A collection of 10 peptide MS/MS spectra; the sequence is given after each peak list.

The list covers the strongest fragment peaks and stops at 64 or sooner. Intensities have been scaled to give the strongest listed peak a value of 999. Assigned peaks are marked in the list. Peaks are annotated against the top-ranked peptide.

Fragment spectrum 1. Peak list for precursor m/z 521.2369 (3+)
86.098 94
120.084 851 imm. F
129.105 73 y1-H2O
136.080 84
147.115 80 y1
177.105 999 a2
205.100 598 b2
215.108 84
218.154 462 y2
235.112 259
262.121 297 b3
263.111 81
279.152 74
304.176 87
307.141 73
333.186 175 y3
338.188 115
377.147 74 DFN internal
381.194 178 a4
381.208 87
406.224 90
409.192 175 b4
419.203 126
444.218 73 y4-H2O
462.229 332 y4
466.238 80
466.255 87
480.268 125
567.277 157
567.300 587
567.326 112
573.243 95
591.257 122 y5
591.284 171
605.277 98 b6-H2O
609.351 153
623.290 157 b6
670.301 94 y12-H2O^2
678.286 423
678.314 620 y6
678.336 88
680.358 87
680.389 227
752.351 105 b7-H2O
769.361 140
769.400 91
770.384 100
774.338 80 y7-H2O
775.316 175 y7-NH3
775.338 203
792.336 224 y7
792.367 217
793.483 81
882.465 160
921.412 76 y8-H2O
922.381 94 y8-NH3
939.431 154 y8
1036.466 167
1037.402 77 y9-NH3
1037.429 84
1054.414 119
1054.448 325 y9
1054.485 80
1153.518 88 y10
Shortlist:
1) GFGFVDFNSEEDAK [99%]
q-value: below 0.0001; Protein match: Nucleolin (NCL, P19338); Protein positions: 611-624; Protein's organism: Homo sapiens; Residues whose order the peaks leave open: G1-F2

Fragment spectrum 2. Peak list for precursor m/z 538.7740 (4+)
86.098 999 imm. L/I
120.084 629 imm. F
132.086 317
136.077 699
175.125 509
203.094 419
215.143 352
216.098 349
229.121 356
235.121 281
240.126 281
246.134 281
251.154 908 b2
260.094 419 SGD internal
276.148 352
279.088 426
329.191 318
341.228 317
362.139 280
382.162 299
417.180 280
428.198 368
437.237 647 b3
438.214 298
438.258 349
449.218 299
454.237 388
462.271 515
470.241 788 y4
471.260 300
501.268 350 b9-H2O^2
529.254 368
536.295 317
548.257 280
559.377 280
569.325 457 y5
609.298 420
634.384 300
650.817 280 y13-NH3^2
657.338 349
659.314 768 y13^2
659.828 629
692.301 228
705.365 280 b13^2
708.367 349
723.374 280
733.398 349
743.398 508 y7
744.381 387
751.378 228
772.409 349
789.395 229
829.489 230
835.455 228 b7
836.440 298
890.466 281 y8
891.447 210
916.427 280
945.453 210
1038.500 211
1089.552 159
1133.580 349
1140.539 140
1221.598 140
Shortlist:
1) LHWPTSLPSGDAFSSVGTHR [90%]
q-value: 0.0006; Protein match: Ceramide transfer protein (CERT1, Q9Y5P4); Protein positions: 347-366; Protein's organism: Homo sapiens; Residues whose order the peaks leave open: L1-H2, P4-L7, P8-A12, G17-R20

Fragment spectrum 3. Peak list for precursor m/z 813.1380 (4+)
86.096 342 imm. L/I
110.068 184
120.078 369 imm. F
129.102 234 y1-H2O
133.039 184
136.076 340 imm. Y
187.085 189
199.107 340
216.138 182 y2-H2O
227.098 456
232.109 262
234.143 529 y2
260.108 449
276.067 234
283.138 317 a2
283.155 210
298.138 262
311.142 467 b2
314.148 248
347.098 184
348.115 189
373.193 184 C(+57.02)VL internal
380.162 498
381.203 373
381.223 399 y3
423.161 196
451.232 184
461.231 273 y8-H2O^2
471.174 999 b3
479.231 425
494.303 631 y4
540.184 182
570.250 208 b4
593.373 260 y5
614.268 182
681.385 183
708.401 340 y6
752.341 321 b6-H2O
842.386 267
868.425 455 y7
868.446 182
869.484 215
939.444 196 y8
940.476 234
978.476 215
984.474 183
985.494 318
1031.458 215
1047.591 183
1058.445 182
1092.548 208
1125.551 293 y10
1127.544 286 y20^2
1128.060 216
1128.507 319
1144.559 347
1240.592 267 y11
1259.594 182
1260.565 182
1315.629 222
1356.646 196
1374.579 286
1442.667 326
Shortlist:
1) FYC(+57.02)VLSPEASEDDLNRLDSVAC(+57.02)DVLFSK [90%]
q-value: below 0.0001; Protein match: E3 ubiquitin-protein ligase UBR4 (UBR4, Q5T4S7); Protein positions: 932-959; Protein's organism: Homo sapiens; Residues whose order the peaks leave open: F1-Y2, L5-E8, A9-L17, S19-V20, S27-K28

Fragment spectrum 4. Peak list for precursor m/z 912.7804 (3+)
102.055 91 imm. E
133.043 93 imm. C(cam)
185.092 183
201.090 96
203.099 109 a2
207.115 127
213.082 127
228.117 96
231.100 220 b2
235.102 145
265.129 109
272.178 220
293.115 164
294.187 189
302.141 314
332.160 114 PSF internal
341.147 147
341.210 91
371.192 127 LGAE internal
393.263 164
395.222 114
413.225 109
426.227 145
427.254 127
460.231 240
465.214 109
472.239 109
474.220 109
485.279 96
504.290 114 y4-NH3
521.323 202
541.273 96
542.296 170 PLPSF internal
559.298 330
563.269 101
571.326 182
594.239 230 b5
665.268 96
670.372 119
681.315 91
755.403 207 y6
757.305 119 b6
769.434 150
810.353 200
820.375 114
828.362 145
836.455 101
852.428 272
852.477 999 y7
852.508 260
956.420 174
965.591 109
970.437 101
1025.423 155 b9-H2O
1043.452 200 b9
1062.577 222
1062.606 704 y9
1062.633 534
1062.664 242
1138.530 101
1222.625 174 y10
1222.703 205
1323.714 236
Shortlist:
1) TEAYEYAQSLGAETC(+57.02)PLPSFQVFK [90%]
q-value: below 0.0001; Protein match: Protein transport protein Sec16A (SEC16A, O15027); Protein positions: 1783-1806; Protein's organism: Homo sapiens; Residues whose order the peaks leave open: T1-E2, A3-E5, A7-S9, L10-T14, P16-L17, S19-K24

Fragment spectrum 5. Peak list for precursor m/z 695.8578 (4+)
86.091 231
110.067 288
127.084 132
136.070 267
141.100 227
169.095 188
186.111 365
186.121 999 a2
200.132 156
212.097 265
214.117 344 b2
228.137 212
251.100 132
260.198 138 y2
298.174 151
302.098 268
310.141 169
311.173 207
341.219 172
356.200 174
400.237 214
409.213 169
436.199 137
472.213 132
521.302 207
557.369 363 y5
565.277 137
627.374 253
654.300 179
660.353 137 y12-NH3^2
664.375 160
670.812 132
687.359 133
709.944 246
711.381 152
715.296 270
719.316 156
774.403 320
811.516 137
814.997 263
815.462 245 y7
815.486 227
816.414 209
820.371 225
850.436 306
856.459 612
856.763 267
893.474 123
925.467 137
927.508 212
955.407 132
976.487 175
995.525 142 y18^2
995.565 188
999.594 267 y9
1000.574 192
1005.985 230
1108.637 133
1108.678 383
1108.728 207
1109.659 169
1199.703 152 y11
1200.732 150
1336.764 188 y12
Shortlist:
1) NVADDYIHTAAC(+57.02)LHSLALEEPTVIK [90%]
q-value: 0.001; Protein match: Sorting nexin-5 (SNX5, Q9Y5X3); Protein positions: 239-263; Protein's organism: Homo sapiens; Residues whose order the peaks leave open: N1-V2, A3-I7, H8-L13, S15-L16, A17-L18, P21-V23, I24-K25

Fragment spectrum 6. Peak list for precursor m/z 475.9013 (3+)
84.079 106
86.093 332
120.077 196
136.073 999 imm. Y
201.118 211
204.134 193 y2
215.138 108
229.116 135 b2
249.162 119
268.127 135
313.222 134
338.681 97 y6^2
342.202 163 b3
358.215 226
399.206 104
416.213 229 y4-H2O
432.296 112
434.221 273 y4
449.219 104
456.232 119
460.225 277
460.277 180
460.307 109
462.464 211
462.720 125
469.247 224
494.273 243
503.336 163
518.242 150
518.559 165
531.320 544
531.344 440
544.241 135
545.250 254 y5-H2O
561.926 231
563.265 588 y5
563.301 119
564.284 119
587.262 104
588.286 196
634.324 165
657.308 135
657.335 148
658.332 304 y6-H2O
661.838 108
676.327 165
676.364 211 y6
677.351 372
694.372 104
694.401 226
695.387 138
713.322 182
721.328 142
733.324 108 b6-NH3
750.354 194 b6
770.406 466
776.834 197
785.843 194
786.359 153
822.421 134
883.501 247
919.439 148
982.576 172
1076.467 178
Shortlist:
1) DLLNMYIETEGK [99%]
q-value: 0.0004; Protein match: Heat shock protein 105 kDa (HSPH1, Q92598); Protein positions: 609-620; Protein's organism: Homo sapiens; Residues whose order the peaks leave open: D1-L2, N4-Y6, T9-E10, G11-K12

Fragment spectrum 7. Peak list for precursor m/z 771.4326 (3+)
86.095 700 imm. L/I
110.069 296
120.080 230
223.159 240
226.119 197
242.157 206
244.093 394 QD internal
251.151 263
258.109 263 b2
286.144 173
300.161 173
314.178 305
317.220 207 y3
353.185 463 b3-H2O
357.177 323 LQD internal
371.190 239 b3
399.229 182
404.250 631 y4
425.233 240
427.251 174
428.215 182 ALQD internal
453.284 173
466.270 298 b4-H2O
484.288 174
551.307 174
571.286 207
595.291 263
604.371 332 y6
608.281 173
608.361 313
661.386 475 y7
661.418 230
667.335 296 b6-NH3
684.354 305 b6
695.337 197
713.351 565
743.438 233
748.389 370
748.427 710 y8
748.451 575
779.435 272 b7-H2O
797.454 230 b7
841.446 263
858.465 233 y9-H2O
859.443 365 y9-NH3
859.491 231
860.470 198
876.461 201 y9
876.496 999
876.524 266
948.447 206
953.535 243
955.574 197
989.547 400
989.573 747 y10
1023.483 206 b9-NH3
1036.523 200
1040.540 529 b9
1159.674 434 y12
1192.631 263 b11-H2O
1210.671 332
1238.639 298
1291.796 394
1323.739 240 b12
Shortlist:
1) EQLLEALQDLGLLQSGSISGLK [99%]
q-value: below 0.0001; Protein match: U8 snoRNA-decapping enzyme (NUDT16, Q96DE0); Protein positions: 169-190; Protein's organism: Homo sapiens; Residues whose order the peaks leave open: E1-Q2, L4-A6, Q8-D9, G11-L12, S17-I18, G20-K22

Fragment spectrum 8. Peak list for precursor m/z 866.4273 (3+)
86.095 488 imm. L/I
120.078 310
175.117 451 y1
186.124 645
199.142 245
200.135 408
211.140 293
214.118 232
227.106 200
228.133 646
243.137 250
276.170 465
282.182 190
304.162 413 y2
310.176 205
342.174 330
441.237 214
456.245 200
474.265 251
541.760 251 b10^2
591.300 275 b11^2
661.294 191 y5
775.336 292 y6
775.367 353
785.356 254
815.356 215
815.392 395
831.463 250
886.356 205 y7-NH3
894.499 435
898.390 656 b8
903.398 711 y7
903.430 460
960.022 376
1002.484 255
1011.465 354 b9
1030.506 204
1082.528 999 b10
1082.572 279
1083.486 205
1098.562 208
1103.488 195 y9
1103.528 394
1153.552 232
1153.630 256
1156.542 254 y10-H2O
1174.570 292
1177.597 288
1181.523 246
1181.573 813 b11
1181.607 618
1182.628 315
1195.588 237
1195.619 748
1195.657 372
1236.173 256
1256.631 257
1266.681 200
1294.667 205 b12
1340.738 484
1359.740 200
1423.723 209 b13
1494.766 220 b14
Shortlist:
1) (-17.03)-QTDDLRGEIAVLEATVQNNQDER [99%]
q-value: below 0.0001; Protein match: Early endosome antigen 1 (EEA1, Q15075); Protein positions: 1270-1292; Protein's organism: Homo sapiens; Residues whose order the peaks leave open: Q1-E8, T15-V16, N19-D21

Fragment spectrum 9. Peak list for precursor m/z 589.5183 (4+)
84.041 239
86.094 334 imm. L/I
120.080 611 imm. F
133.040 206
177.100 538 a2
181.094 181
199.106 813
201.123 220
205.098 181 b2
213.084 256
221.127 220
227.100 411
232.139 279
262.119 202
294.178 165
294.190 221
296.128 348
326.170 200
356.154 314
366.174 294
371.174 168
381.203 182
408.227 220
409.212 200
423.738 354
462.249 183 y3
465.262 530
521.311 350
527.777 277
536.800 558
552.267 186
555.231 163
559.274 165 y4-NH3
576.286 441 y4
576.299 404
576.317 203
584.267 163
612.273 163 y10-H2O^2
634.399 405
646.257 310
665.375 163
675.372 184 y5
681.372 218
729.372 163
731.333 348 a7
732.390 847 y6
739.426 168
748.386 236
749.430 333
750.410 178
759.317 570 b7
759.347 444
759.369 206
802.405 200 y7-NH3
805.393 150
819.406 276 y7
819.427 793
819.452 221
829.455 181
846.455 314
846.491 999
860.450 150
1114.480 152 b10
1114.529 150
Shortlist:
1) FGSHC(+57.02)GIPEEYC(+57.02)VSGVNTWR [90%]
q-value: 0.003; Protein match: Myoferlin (MYOF, Q9NZM1); Protein positions: 1649-1668; Protein's organism: Homo sapiens; Residues whose order the peaks leave open: F1-G2, S3-I7, P8-E10, Y11-V13, T18-R20

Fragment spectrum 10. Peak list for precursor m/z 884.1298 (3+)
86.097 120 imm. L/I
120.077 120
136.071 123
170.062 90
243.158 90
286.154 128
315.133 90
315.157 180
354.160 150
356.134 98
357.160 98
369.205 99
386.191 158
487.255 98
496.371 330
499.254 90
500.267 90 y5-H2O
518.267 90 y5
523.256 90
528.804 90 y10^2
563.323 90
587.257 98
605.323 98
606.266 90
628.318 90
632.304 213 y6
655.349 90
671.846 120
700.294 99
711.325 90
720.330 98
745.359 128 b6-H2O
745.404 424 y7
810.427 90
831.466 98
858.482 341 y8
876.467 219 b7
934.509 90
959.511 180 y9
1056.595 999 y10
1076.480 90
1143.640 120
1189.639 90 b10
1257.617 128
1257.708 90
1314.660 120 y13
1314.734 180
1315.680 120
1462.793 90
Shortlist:
1) WQALYTLLEAFGNSPTIINGNATR [90%]
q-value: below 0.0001; Protein match: Unconventional myosin-XVIIIa (MYO18A, Q92614); Protein positions: 532-555; Protein's organism: Homo sapiens; Residues whose order the peaks leave open: W1-L7, L8-A10, G12-S14, G20-R24

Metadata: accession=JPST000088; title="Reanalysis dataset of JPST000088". The material is from Homo sapiens. Human dermal fibroblast proteome digested, analysed without prefractionation on a two-meter-long monolithic silica C18 capillary column coupled to a TripleTOF 5600; searched with ProteinPilot, X!Tandem and Comet at 1% FDR. The protease used was trypsin. For these measurements the instrument was TripleTOF 5600.